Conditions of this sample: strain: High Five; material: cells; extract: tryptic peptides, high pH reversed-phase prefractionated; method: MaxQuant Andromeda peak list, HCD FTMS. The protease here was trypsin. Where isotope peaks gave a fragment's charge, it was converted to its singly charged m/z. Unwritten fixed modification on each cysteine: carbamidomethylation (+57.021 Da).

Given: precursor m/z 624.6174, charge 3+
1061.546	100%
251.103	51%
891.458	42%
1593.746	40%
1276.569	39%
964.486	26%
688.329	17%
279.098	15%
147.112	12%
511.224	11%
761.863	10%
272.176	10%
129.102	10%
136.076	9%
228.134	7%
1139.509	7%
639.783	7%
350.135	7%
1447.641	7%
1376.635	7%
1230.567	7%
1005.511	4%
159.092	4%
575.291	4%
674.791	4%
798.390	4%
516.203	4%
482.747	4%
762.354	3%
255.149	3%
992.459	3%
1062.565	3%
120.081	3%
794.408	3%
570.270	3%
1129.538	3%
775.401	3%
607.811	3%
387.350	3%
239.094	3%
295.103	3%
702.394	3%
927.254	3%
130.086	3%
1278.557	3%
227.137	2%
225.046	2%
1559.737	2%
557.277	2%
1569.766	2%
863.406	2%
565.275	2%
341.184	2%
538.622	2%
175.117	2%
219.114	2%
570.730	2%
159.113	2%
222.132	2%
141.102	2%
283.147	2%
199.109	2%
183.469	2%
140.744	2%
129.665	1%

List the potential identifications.
DYAFVHFEDRDCAVK
Reliability: confident, 99%

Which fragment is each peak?
147.112 y1, 159.113 y3^2, 863.406 y7, 992.459 y8, 1139.509 y9, 570.270 y9^2, 1276.569 y10, 688.329 y11^2, 761.863 y12^2, 1593.746 y13, 279.098 b2, 350.135 b3, 129.102 y1-H2O, 130.086 y1-NH3, 251.103 a2, 219.114 internal AF, 516.203 internal EDRD, 120.081 imm. F, 136.076 imm. Y

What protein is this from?
SFRICE_001315 (SFRICE_001315, A0A2H1W3F7, Spodoptera frugiperda), residues 375 to 389; the same sequence is also encoded elsewhere (other genes: 2).

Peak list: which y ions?
y1, y3, y7, y8, y9, y10, y11, y12 and y13.

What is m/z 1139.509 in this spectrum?
You are looking at y9 at m/z 1139.509, which corresponds to the last 9 residues (FEDRDCAVK), charge 1+.

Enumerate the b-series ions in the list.
b2 and b3.